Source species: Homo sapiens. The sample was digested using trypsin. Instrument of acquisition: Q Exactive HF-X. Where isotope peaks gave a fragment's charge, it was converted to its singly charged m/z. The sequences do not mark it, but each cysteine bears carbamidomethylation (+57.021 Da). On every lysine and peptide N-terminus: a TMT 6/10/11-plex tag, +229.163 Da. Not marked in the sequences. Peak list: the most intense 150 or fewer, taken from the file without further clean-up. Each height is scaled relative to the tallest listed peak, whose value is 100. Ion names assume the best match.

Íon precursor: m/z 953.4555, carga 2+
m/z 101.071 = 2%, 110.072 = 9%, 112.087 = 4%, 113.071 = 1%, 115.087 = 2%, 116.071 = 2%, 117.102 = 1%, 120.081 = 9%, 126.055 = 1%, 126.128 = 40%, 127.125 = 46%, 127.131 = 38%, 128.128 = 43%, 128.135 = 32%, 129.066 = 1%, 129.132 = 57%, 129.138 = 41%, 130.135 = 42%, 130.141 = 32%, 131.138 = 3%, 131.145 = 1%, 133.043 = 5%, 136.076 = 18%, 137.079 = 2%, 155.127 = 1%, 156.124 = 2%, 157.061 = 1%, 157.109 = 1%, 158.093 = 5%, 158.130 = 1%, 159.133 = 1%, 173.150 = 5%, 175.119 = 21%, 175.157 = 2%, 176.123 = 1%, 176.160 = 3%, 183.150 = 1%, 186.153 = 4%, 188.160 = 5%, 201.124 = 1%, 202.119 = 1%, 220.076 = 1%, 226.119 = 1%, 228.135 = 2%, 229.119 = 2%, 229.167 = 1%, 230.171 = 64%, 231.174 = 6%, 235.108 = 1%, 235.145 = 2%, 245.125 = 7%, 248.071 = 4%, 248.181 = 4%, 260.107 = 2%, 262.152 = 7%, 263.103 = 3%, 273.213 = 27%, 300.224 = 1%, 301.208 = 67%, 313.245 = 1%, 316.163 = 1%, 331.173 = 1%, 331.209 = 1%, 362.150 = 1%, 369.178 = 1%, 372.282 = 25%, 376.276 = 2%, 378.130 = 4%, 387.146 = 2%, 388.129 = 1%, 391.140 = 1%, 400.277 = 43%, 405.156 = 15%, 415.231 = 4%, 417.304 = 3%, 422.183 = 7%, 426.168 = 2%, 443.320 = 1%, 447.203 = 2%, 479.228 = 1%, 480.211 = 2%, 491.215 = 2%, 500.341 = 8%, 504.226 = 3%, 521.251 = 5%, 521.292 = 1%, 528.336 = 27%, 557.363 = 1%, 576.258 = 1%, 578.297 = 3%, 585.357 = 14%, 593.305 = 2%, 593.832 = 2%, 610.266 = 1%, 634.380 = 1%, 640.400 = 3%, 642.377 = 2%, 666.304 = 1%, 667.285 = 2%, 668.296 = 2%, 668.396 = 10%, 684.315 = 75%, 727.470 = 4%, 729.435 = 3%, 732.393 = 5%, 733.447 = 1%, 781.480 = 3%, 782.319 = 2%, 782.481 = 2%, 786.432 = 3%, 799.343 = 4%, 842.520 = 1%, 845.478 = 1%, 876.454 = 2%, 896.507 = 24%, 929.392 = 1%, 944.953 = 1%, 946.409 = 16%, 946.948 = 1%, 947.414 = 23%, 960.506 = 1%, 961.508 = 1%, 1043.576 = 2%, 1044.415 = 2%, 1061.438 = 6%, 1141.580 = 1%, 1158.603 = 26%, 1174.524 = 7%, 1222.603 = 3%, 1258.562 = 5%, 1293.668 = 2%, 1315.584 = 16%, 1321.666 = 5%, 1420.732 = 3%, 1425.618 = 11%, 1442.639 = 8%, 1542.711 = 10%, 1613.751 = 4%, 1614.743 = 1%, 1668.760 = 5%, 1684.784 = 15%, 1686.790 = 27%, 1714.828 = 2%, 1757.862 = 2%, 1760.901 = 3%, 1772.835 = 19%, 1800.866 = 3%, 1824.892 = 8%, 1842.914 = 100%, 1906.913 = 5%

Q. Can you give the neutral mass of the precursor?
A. 1904.896 Da = 2 × (m/z − 1.00728).

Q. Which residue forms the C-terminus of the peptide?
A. R (arginine).

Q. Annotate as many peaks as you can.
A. 175.119 = y1 +R, 262.152 = y2 +S, 422.183 = y3 +C, 521.251 = y4 +V, 684.315 = y5 +Y, 799.343 = y6 +D, 946.409 = y7 +F, 1061.438 = y8 +D, 1174.524 = y9 +L, 301.208 = b1 +A, 400.277 = b2 +V, 528.336 = b3 +Q, 585.357 = b4 +G, 732.393 = b5 +M[+15.9949], 845.478 = b6 +L, 960.506 = b7 +D, 1222.603 = b9 +FD, 157.109 = y1-H2O, 158.093 = y1-NH3, 245.125 = y2-NH3, 405.156 = y3-NH3, 504.226 = y4-NH3, 666.304 = y5-H2O, 667.285 = y5-NH3, 782.319 = y6-NH3, 929.392 = y7-NH3, 1044.415 = y8-NH3, 1442.639 = y12-CH4SO, 668.396 = b5-CH4SO, 781.480 = b6-CH4SO, 896.507 = b7-CH4SO, 1043.576 = b8-CH4SO, 1158.603 = b9-CH4SO, 1321.666 = b10-CH4SO, 1420.732 = b11-CH4SO, 273.213 = a1, 372.282 = a2, 500.341 = a3, 557.363 = a4, 944.953 = precursor-NH3²⁺, 201.124 = internal-LD-CO, 220.076 = internal-CS-CO, 228.135 = internal-VQ, 229.119 = internal-LD, 235.108 = internal-DF-CO, 248.071 = internal-CS, 260.107 = internal-VC, 263.103 = internal-DF, 378.130 = internal-DFD, 426.168 = internal-FDY, 491.215 = internal-LDFD, 101.071 = immonium Q, 112.087 = immonium R-NH3, 120.081 = immonium F, 133.043 = immonium C(cam), 136.076 = immonium Y, 230.171 = tag ion, 126.128 = tag reporter, 127.125 = tag reporter, 127.131 = tag reporter, 128.128 = tag reporter, 128.135 = tag reporter, 129.132 = tag reporter, 129.138 = tag reporter, 130.135 = tag reporter, 130.141 = tag reporter, 131.138 = tag reporter, 131.145 = tag reporter, 137.079 = immonium Y iso1, 176.123 = y1 iso1, 231.174 = tag ion iso1, 782.481 = b6-CH4SO iso1

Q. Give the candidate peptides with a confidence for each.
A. AVQGM[+15.9949]LDFDYVCSR
Chance of being right: 0.99

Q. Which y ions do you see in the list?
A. y1, y2, y3, y4, y5, y6, y7, y8 and y9.

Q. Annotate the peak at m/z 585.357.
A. The signal at m/z 585.357 corresponds to b4, namely the first 4 residues (AVQG), charge 1+.

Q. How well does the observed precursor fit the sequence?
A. Expected m/z 953.4555; deviation 0.0 ppm.

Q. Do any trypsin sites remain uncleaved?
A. No.